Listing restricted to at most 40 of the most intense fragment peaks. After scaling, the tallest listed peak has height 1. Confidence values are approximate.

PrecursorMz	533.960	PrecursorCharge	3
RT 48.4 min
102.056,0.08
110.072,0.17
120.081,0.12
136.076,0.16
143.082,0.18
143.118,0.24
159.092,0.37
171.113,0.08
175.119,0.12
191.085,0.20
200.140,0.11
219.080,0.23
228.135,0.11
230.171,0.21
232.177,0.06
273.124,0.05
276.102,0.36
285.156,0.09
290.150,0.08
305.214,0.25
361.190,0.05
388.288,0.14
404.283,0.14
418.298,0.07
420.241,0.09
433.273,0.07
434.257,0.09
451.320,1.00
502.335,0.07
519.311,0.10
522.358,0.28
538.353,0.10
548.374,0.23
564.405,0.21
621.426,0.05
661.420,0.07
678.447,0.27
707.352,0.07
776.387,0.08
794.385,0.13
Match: (+304.21)-VDSQNSYLITR [fairly confident]
Modifications: a TMTpro tag on the N-terminus
Elemental formula: C63[13C]7H115N17[15N]2O23
Cleavages seen: 4 of 10
Assigned peaks: 305.214 is tag ion | 136.076 is immonium Y | 404.283 is b1 | 175.119 is y1 | 519.311 is b2 | 502.335 is y4 | 361.190 is y9+++

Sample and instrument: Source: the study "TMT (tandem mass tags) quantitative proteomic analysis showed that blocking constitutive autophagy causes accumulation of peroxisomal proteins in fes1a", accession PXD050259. Sample source (organism): Arabidopsis thaliana. Sample details: material: seedlings; medium: MS solid medium. Protein digestion was performed with trypsin. Fragment spectra were generated by HCD and measured on Q Exactive HF.